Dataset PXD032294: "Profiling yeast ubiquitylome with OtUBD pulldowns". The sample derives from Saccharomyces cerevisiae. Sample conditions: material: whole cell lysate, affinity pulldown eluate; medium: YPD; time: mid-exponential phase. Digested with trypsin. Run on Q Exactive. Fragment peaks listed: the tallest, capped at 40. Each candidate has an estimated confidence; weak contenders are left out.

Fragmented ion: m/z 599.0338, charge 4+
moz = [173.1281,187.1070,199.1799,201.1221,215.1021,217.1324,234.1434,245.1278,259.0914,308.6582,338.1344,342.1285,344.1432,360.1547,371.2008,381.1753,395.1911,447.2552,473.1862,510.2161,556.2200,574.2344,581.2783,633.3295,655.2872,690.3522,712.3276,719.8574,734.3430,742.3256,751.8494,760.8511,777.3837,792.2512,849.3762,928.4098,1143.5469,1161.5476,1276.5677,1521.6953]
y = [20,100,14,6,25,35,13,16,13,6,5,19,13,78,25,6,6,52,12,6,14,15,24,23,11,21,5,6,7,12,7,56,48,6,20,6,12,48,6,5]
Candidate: DVEETVSIPFDPSKDTFDHSK - 99%
Molecular formula: C105H157N25O39
Theoretical neutral mass: 2392.1071 Da
Mass error: -0.4 ppm
Backbone bonds with an ion: 12 of 20
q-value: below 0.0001
Neutral mass: 2392.106 Da
Residues whose order the peaks leave open: D1-V2, V6-I8, P12-K14, T16-D18, S20-K21
Peaks accounted for: {"187.1070": "a(2)", "360.1547": "int. PFD", "760.8511": "y(13)^2", "1161.5476": "y(10)", "217.1324": "int. PF-CO", "215.1021": "b(2)", "371.2008": "y(3)", "581.2783": "y(10)^2", "849.3762": "y(7)", "173.1281": "int. TV-CO", "245.1278": "int. PF", "574.2344": "b(5)", "556.2200": "b(5)-H2O", "259.0914": "int. EE", "344.1432": "b(3)", "234.1434": "y(2)", "473.1862": "b(4)", "1143.5469": "y(10)-H2O", "742.3256": "b(7)-H2O", "655.2872": "b(6)-H2O", "734.3430": "y(6)", "751.8494": "y(13)-H2O^2", "1276.5677": "y(11)", "201.1221": "int. TV", "712.3276": "y(12)^2"}